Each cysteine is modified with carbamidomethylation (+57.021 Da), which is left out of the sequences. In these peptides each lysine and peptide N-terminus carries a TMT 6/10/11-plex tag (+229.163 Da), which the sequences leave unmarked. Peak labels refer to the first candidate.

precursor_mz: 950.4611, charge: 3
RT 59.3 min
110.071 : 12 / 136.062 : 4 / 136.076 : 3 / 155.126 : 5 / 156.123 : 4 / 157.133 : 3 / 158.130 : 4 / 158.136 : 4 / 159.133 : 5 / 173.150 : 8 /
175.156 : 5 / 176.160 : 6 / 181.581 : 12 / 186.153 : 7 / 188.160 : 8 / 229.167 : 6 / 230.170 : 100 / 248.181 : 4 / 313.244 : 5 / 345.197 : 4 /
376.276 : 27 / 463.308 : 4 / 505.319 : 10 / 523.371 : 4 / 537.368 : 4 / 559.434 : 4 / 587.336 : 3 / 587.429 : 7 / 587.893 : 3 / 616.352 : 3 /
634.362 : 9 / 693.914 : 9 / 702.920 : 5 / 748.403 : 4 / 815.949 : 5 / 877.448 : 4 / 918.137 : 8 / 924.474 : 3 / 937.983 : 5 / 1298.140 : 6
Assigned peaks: 230.17 = whole tag, 376.28 = y1, 505.32 = y2, 537.37 = b3^2, 559.43 = a1, 587.43 = b1, 616.35 = y3-18, 634.36 = y3, 693.91 = b6-98^2, 748.40 = y4, 815.95 = b8-98^2, 877.45 = y5, 937.98 = b10-98^2
Interpretation: KKEES(ph)DEDEDENEEK (prob. 0.99)
Mods: phosphorylation on S5
Elemental formula: C104[13C]16H194N23[15N]4O49P
Monoisotopic mass: 2848.3674 Da
Explained intensity: 56%
Backbone bonds with an ion: 7 of 14
Taxon: Plasmodium falciparum
Order taken from the database: K2-E3, E4-D10

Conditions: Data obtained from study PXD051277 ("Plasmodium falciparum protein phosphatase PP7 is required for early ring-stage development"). The sample is from Plasmodium falciparum 3D7. Recorded for this sample: strain: 3D7 DiCre PP7-HA:loxP; material: schizonts (saponin-lysed parasite pellet); medium: RPMI 1640 with Albumax II in human erythrocytes; extract: SMOAC phosphopeptide enrichment, basic reversed-phase fractionation; tmt channels: vehicle (DMSO) vs rapamycin-induced PP7 disruption, 5 each; fraction: fraction 4. The protein sample was treated with trypsin for digestion. Instrument: Orbitrap Eclipse (fragmentation by HCD).